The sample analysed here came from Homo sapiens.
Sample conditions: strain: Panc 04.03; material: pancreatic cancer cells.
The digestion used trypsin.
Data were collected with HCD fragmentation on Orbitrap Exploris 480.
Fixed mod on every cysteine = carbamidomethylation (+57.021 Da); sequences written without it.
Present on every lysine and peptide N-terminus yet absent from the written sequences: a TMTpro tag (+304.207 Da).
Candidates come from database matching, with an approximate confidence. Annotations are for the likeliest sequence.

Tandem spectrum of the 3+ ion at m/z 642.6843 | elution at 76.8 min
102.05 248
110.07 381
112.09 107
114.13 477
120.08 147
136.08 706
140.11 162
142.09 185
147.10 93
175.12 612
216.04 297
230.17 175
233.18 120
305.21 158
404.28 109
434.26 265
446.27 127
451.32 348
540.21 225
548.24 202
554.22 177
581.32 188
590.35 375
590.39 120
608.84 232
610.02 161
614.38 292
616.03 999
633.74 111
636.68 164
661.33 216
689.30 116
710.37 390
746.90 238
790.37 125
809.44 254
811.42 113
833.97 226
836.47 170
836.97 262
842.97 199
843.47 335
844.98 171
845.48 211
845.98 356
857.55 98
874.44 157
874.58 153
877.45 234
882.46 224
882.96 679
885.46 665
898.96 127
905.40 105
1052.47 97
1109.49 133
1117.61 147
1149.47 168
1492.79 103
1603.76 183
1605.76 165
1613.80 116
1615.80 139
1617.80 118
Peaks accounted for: 175.12 (y1+); 874.58 (y5+); 1117.61 (y6+); 608.84 (y7++); 1492.79 (y9+); 746.90 (y9++); 434.26 (b1+); 581.32 (b2+); 710.37 (b3+); 809.44 (b4+); 1052.47 (b5+); 1109.49 (b6+); 590.39 (y2-NH3+); 857.55 (y5-NH3+); 610.02 (p-H3PO4+++); 636.68 (p-H2O+++); 102.05 (E immonium); 112.09 (R-NH3 immonium); 120.08 (F immonium); 136.08 (Y immonium); 216.04 (Y(ph) immonium); 305.21 (tag ion)
Best match: EFEVY(+79.97)GPIKR
Estimated probability: 0.99
Modified residues: phosphorylation on Y5
Theoretical neutral mass: 1925.0309 Da
Explained intensity: 33%
Bond coverage: 7 of 9
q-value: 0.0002
Protein's organism: Homo sapiens
Measured neutral mass: 1925.031 Da
Order taken from the database: P7-K9